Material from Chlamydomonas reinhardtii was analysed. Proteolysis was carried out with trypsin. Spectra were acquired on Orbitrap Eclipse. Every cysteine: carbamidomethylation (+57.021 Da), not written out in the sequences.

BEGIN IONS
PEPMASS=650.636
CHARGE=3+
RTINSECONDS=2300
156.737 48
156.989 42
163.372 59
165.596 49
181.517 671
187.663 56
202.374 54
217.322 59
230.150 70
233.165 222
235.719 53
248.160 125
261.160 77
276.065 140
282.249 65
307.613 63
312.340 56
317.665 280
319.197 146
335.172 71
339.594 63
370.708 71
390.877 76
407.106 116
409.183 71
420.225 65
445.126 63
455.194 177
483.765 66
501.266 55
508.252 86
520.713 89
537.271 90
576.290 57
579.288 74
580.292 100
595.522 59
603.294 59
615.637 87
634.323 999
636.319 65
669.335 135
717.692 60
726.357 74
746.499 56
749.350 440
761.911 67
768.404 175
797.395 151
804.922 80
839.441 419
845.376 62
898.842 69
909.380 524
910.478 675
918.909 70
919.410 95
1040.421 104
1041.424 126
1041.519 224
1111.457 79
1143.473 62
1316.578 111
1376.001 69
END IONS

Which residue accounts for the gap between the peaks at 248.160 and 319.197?
Peak-to-peak difference 71.037; matches alanine (A), residue mass 71.037.

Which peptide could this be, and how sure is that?
IFAAHEVAAMCDPSMATK (prob. 99%)

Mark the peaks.
y6 at 634.323 | b9 at 910.478 | y8 at 909.380 | y7 at 749.350 | b8 at 839.441 | y6²⁺ at 317.665 | b10 at 1041.519 | a2 at 233.165 | y8²⁺ at 455.194 | b7 at 768.404 | y3 at 319.197 | int CD at 276.065 | b6 at 669.335 | y9 iso1 at 1041.424 | y2 at 248.160 | int MCD at 407.106 | b12 at 1316.578 | y9 at 1040.421 | y17²⁺ iso1 at 919.410 | y5 at 537.271 | y9²⁺ at 520.713 | y10 at 1111.457 | b2 at 261.160 | int AAHE at 409.183 | b6²⁺ at 335.172 | y17²⁺ at 918.909 | y2-H2O at 230.150 | b8²⁺ at 420.225 | y16²⁺ at 845.376

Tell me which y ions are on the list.
y2, y3, y5, y6, y7, y8, y9, y10, y16 and y17.

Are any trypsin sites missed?
None were missed.

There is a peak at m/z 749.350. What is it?
m/z 749.350 corresponds to y7, i.e. the last 7 residues (DPSMATK), charge 1+.

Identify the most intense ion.
m/z 634.323 is assigned as y6, that is, the last 6 residues (PSMATK), charge 1+.